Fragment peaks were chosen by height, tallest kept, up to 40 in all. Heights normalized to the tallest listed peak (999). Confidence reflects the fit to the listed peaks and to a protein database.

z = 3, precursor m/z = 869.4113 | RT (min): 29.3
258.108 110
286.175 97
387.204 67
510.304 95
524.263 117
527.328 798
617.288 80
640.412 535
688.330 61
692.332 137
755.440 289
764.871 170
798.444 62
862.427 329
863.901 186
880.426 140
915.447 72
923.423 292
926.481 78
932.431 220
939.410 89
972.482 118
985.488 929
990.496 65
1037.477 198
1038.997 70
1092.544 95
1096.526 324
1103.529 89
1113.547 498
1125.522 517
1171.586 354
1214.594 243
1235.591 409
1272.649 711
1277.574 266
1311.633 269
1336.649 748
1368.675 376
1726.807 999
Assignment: EGAVC[Propionamide]LVHPTC[Carbamidomethyl]GPTQDDDIPGVVR - medium
Precursor neutral mass: 2605.212 Da
Identified fragments:
ion	m/z
b3	258.108
int(VC[Propionamide]L)	387.204
y5-NH3	510.304
int(C[Propionamide]LVH)	524.263
y5	527.328
y6	640.412
y7	755.440
b8-H2O	862.427
y16²⁺	863.901
b8	880.426
y17-H2O²⁺	923.423
y17²⁺	932.431
y9	985.488
y10-NH3	1096.526
y10	1113.547
y20²⁺	1125.522
y11	1214.594
b12-H2O	1277.574
y12	1311.633
y13	1368.675
y16	1726.807

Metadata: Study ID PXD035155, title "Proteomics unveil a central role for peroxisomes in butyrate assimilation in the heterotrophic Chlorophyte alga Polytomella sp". Taxon: Polytomella sp. SAG 198.80. Conditions of this sample: strain: SAG 198.80; material: cells; medium: HBP medium with butyrate (1 gC/L); time: exponential growth phase. Protease: trypsin. Instrument = Q Exactive HF.